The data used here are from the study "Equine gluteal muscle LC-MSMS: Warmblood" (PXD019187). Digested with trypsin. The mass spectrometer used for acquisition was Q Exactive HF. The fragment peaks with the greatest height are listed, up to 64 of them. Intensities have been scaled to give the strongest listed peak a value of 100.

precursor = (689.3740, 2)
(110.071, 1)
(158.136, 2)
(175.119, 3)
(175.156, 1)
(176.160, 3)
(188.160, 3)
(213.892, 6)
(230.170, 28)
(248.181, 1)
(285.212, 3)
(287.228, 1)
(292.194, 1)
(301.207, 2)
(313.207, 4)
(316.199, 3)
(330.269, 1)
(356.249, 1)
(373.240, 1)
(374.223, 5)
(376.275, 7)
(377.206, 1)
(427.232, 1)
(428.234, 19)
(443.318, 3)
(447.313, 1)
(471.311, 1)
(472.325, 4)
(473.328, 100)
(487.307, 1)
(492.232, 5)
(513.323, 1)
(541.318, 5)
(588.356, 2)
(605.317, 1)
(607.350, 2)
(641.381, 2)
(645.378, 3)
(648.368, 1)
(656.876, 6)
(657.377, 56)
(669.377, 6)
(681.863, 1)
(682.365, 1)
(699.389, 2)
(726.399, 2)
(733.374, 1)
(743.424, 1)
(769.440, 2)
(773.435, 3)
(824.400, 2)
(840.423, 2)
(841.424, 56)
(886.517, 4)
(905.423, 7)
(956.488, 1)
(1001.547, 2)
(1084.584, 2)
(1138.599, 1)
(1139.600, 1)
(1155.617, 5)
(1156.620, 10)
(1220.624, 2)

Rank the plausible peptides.
#1 (+229.16)-M(+15.99)DIQGDPK(+229.16) | 99%

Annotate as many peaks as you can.
| m/z | ion |
|---|---|
| 230.170 | cleaved tag |
| 376.275 | y1 |
| 377.206 | b1 |
| 428.234 | b2-CH4SO |
| 473.328 | y2 |
| 492.232 | b2 |
| 541.318 | b3-CH4SO |
| 588.356 | y3 |
| 605.317 | b3 |
| 645.378 | y4 |
| 657.377 | prec-CH4SO 2+ |
| 669.377 | b4-CH4SO |
| 726.399 | b5-CH4SO |
| 733.374 | b4 |
| 773.435 | y5 |
| 841.424 | b6-CH4SO |
| 886.517 | y6 |
| 905.423 | b6 |
| 1001.547 | y7 |

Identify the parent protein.
Myosin-binding protein H (MYBPH, F6VIP2), residues 462 to 469.

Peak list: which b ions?
b1, b2, b3, b4 and b6.

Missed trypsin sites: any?
No.

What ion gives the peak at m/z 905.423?
The ion observed at m/z 905.423 is b6. It represents the first 6 residues (MDIQGD), charge 1+.